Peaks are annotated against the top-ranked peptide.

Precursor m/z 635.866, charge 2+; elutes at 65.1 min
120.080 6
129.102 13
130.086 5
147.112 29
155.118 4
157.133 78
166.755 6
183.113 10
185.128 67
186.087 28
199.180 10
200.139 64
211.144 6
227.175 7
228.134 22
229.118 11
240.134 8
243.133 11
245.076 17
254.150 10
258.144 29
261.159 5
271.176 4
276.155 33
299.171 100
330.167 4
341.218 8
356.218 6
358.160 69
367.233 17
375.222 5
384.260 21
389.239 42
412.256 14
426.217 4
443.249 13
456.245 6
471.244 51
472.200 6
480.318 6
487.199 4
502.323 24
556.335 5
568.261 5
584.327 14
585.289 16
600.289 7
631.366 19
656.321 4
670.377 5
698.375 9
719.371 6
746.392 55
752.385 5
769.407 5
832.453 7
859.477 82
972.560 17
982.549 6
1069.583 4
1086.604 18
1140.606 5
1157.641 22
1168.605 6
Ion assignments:
129.102 y1-H2O+
130.086 y1-NH3+
147.112 y1+
157.133 a2+
185.128 b2+
186.087 int AN
199.180 int II-CO
200.139 int NI-CO
227.175 int II
228.134 int NI
229.118 int ID
243.133 int EI
245.076 int DE
258.144 y2-H2O+
271.176 a3+
276.155 y2+
299.171 b3+
341.218 int NII
356.218 int EII
358.160 int IDE
384.260 a4+
389.239 y3+
412.256 b4+
456.245 int NIID
471.244 int IIDE
502.323 y4+
631.366 y5+
746.392 y6+
752.385 b7-NH3+
769.407 b7+
859.477 y7+
972.560 y8+
1069.583 y9-NH3+
1086.604 y9+
1140.606 y10-NH3+
1157.641 y10+
Interpretation: IANIIDEIIEK
Match confidence: very strong
Could also be: none found
Molecular formula: C57H99N13O19
Calculated mass: 1269.7180 Da
Matched intensity: 83%
Cleavages seen: 10 of 10

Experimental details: Sampled organism(s): Homo sapiens. Sample conditions: clinical group: histologically normal; time: adult; material: liver; extract: basic reversed-phase peptide fractionation; method: basic reversed-phase fractionation, LTQ Orbitrap Velos; fraction: 19. Acquired with HCD fragmentation.